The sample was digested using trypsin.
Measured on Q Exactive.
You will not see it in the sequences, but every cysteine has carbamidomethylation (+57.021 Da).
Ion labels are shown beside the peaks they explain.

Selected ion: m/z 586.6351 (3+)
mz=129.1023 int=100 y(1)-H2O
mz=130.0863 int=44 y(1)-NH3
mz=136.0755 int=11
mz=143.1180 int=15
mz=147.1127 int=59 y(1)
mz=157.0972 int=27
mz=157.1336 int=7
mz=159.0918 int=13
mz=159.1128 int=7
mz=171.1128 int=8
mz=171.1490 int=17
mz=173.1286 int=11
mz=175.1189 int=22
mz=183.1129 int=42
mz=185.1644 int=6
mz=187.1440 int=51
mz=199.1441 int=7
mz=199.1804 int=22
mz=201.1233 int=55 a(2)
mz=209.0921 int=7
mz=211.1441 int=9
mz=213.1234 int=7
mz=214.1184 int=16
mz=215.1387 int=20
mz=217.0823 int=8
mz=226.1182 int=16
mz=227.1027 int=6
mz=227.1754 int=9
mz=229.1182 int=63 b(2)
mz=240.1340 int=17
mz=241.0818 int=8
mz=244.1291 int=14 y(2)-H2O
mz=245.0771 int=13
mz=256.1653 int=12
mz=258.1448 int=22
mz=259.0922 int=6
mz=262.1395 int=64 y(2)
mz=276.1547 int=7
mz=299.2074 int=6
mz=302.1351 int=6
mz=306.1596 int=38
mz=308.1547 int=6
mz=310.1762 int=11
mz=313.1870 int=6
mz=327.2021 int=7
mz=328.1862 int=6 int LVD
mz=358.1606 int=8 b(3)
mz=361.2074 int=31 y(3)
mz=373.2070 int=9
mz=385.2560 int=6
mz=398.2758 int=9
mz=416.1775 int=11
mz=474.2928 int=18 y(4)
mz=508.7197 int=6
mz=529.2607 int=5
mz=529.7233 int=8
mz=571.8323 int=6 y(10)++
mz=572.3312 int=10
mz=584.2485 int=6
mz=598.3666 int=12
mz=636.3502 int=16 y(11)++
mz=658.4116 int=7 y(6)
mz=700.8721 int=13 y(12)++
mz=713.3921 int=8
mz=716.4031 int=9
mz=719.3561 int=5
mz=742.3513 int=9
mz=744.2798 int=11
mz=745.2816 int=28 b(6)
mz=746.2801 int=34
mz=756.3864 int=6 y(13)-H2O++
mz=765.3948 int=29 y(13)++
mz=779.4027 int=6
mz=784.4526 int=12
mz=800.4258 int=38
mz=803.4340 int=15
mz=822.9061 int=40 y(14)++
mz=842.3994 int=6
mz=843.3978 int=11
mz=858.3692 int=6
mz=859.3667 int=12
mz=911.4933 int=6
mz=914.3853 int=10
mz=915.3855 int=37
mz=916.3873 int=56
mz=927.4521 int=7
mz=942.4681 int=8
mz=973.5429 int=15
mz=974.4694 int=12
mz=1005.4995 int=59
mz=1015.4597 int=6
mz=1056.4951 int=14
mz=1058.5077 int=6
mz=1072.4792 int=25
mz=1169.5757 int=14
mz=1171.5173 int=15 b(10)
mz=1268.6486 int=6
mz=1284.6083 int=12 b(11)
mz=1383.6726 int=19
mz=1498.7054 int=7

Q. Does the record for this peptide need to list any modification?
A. None.

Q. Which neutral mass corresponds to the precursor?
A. The calculation (m/z − 1.00728) × 3 returns 1756.883 Da.

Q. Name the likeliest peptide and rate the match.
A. LDEEEERAQALLVDK
Match probability: 0.99
Likely also present: VGVGICYDMR (2+, m/z 585.27): 157.0972 = b(2) | 175.1189 = y(1) | 256.1653 = b(3) | 306.1596 = y(2) | 313.1870 = b(4) | 584.2485 = y(4) | 744.2798 = y(5) | 914.3853 = y(7)